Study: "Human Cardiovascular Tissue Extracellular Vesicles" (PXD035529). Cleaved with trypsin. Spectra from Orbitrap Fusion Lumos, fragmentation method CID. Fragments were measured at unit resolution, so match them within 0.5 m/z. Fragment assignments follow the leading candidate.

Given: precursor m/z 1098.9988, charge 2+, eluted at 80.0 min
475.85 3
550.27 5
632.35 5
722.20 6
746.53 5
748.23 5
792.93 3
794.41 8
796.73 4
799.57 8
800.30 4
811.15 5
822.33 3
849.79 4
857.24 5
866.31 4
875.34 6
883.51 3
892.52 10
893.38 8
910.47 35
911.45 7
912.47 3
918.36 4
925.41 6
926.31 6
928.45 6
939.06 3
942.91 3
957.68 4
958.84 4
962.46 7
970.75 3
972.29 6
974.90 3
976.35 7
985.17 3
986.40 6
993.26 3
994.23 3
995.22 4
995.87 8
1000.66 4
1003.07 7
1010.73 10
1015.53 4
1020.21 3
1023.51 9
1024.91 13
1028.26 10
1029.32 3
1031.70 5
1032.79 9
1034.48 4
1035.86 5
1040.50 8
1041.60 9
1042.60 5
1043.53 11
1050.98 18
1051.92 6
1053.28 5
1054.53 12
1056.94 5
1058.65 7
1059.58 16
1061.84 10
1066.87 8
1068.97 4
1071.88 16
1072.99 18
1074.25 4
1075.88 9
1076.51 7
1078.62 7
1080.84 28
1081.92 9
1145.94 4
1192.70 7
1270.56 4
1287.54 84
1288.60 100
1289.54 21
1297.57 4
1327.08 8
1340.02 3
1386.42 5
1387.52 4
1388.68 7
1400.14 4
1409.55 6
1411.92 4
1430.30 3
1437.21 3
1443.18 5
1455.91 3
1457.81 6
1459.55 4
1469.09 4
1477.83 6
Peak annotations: 962.46: y7, 1287.54: y10 +PDL, 1457.81: y12 +AV, 910.47: b8, 1270.56: y10-17, 794.41: b7-17, 892.52: b8-18, 911.45: b8 iso1
Call: VFNDYTAVPDLYFENAM[Dioxidation]R - less likely, 35%